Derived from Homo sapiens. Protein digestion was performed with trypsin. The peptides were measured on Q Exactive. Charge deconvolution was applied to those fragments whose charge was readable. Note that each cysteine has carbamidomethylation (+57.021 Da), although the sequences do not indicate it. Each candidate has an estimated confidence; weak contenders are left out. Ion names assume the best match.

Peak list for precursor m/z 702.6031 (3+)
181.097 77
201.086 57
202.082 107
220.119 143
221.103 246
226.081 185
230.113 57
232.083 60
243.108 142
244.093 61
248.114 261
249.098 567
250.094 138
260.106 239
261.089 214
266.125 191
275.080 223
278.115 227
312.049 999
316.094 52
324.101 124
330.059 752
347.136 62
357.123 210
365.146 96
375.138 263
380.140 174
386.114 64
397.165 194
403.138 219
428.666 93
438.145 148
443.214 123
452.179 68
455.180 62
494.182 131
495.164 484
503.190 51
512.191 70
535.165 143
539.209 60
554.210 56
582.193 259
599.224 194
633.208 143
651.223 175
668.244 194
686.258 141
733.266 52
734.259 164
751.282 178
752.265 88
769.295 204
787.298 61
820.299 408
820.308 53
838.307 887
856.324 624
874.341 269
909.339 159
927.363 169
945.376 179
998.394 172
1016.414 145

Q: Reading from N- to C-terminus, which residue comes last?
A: Methionine (M)

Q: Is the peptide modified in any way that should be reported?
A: No, none to report.

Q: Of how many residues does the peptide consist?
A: The peptide is 19 residues long.

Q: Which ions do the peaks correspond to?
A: 278.115 y2; 266.125 b2; 397.165 b3; 512.191 b4; 599.224 b5; 686.258 b6; 787.298 b7; 874.341 b8; 945.376 b9; 1016.414 b10; 260.106 y2-H2O; 261.089 y2-NH3; 375.138 y3-NH3; 535.165 y4-NH3; 248.114 b2-H2O; 249.098 b2-NH3; 380.140 b3-NH3; 494.182 b4-H2O; 495.164 b4-NH3; 582.193 b5-NH3; 668.244 b6-H2O; 769.295 b7-H2O; 856.324 b8-H2O; 428.666 b8-H2O^2; 927.363 b9-H2O; 998.394 b10-H2O; 202.082 int SN; 230.113 int SAA; 243.108 int NQ; 275.080 int CN; 324.101 int YC; 347.136 int SNY-H2O; 365.146 int SNY; 403.138 int CNQ; 438.145 int NYC; 452.179 int SSNY

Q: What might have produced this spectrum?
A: QHMDSSTSAASSSNYCNQM
Est. probability: 0.99
Could also be: n/a

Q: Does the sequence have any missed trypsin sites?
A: No site was missed.